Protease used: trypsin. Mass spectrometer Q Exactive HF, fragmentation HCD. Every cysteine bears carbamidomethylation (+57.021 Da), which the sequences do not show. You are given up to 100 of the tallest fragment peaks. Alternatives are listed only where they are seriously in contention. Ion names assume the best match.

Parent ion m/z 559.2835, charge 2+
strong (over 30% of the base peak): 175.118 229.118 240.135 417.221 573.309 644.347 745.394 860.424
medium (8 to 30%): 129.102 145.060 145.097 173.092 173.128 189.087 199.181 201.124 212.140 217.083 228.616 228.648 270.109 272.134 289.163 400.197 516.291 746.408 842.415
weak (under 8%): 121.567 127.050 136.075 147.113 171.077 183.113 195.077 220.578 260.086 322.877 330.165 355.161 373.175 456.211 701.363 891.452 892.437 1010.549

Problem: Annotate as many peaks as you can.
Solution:
b2-H2O	127.050
b2	145.060
int(TA-CO)	145.097
int(TA)	173.092
int(SL-CO)	173.128
y1	175.118
int(SL-H2O)	183.113
int(DT-CO)	189.087
int(SL)	201.124
int(DT)	217.083
int(LD)	229.118
b3-H2O	240.135
y2-NH3	272.134
y2	289.163
int(LDT)	330.165
b4-H2O	355.161
b4	373.175
y3-NH3	400.197
y3	417.221
b5-H2O	456.211
y4	516.291
y5	573.309
y6	644.347
y7	745.394
y8-H2O	842.415
y8	860.424

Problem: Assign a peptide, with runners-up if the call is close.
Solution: GSLDTAGVQNR
Posterior probability: 99%